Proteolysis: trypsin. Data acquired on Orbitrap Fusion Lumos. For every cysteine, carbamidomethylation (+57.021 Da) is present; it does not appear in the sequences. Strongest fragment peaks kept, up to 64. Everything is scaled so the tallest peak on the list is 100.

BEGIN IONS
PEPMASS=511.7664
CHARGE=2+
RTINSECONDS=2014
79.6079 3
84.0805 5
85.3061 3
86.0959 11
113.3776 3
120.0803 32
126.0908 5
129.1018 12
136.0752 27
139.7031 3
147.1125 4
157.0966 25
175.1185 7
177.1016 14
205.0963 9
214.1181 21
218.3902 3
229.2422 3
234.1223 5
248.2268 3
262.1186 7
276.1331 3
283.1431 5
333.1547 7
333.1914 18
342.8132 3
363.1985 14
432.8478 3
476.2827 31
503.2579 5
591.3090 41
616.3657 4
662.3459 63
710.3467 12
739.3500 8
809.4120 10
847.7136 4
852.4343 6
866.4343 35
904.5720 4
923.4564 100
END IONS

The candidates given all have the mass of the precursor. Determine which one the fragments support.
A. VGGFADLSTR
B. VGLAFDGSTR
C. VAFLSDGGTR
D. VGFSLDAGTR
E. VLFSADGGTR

A = VGGFADLSTR. Number of matched b and y ions: 10 for A, 5 for B, 4 for C, 5 for D and 3 for E.

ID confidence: high, 99%
Peaks accounted for: 86.0959 is imm(L/I), 120.0803 is imm(F), 129.1018 is a2+, 157.0966 is b2+, 175.1185 is y1+, 177.1016 is int GF-CO, 205.0963 is int GF, 214.1181 is b3+, 262.1186 is int GGF, 276.1331 is int GFA, 333.1547 is int GGFA, 363.1985 is y3+, 476.2827 is y4+, 503.2579 is precursor-NH3++, 591.3090 is y5+, 662.3459 is y6+, 809.4120 is y7+, 866.4343 is y8+, 923.4564 is y9+